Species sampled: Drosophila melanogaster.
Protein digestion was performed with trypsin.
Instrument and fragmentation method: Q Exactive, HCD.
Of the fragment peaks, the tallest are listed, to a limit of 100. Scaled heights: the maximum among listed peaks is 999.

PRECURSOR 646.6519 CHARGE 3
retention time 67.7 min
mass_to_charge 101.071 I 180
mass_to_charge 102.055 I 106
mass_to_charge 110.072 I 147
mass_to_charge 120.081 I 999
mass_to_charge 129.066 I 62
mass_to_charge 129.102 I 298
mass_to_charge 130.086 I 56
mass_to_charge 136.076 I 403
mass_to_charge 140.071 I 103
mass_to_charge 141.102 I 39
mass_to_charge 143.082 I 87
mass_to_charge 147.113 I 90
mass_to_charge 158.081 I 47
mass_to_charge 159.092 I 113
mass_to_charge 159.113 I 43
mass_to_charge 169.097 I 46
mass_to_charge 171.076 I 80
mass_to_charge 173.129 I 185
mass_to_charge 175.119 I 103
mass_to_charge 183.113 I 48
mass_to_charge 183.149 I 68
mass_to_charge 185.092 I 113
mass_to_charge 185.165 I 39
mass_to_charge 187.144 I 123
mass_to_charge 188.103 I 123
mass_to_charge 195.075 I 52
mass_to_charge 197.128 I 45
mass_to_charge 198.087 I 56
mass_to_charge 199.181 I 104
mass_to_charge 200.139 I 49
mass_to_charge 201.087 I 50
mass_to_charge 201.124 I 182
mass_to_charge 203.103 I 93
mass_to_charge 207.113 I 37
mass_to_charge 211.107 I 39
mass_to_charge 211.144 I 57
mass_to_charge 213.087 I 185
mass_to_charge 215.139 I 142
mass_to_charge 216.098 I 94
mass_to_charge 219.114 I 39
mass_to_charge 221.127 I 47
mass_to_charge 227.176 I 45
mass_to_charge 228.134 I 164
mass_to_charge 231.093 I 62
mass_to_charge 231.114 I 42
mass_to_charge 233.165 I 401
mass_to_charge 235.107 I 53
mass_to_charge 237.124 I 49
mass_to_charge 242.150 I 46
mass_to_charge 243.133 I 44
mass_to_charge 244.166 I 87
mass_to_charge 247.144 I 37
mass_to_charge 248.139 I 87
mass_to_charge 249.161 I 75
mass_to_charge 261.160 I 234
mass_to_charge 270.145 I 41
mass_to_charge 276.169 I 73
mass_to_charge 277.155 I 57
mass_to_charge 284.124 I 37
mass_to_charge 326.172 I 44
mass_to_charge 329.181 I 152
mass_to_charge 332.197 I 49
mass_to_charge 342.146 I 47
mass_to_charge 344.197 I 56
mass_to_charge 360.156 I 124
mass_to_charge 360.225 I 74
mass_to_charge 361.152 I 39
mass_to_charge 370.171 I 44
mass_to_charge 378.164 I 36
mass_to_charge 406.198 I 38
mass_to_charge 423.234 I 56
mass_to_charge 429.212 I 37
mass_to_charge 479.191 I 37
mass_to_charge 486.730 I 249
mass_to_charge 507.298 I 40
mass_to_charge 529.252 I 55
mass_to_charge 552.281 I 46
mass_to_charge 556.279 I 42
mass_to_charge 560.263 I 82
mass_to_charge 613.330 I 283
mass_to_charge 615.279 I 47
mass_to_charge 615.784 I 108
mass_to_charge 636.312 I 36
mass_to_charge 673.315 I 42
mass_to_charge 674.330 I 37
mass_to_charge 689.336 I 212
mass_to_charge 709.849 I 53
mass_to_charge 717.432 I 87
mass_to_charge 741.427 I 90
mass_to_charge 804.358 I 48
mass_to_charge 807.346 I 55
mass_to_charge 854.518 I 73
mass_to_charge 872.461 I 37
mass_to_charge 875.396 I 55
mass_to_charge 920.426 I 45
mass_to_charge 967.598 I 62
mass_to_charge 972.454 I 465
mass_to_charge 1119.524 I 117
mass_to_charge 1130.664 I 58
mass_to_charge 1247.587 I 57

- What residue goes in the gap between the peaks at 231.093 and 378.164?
  Between the peaks lies a gap of 147.071, matching phenylalanine (F), for which the residue mass is 147.068.

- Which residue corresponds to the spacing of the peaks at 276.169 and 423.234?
  The spacing of 147.065 matches phenylalanine (F), whose residue mass is 147.068.

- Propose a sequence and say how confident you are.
  ETFLTVQFPADHEFTR (almost certain)

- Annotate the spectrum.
  120.081 (immonium F), 972.454 (y8), 486.730 (y8 2+), 689.336 (y5), 213.087 (b2-H2O), 101.071 (immonium Q), 329.181 (int TVQ), 110.072 (immonium H), 360.156 (b3-H2O), 1119.524 (y9), 615.784 (y10-NH3 2+), 102.055 (a1), 175.119 (y1), 203.103 (a2), 560.263 (y9 2+), 276.169 (y2), 231.093 (b2), 1247.587 (y10), 423.234 (y3), 875.396 (y7), 804.358 (y6), 615.279 (y10-H2O 2+), 552.281 (y4), 284.124 (int PAD), 378.164 (b3)